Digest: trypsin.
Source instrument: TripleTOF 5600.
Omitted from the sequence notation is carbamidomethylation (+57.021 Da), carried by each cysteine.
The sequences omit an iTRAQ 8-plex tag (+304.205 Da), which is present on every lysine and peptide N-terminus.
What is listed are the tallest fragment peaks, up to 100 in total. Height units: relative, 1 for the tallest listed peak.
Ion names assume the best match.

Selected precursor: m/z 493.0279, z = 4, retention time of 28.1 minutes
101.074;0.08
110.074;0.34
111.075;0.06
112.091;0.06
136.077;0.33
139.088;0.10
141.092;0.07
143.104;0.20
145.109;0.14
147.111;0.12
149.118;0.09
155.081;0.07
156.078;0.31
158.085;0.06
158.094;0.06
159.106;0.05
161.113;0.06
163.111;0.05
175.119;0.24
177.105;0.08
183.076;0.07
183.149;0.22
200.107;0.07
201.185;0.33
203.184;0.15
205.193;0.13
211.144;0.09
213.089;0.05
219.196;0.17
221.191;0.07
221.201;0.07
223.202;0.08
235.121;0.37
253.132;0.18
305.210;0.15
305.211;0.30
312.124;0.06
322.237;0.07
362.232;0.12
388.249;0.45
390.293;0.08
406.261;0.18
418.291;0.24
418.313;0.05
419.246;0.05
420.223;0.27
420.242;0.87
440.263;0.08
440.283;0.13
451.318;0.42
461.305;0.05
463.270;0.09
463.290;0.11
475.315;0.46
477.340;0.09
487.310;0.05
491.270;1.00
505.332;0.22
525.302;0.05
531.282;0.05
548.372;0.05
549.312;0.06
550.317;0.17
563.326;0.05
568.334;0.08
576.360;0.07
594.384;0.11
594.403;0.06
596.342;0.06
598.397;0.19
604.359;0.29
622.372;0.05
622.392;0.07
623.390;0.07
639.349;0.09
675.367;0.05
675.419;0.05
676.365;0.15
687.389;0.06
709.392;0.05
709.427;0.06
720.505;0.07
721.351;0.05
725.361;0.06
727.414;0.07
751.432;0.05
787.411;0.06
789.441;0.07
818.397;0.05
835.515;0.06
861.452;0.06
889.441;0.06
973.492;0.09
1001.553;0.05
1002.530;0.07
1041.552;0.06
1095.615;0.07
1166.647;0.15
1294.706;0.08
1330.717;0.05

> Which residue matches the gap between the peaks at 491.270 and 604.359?
Difference 113.089, in line with leucine or isoleucine (L/I) (residue mass 113.084).

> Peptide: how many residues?
Number of residues: 12.

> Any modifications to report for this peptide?
No, none to report.

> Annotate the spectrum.
  175.119 y1
  720.505 y3
  835.515 y4
  1095.615 y6
  1166.647 y7
  1294.706 y8
  420.242 b1
  491.270 b2
  604.359 b3
  158.094 y1-NH3
  639.349 y8-NH3²⁺
  463.290 a2
  576.360 a3
  305.211 cleaved tag

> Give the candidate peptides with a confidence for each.
DAIAQAEMDLKR (confidence 0.99)

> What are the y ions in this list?
y1, y3, y4, y6, y7 and y8.

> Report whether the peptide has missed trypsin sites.
1 altogether: after K11.

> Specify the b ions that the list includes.
b1, b2 and b3.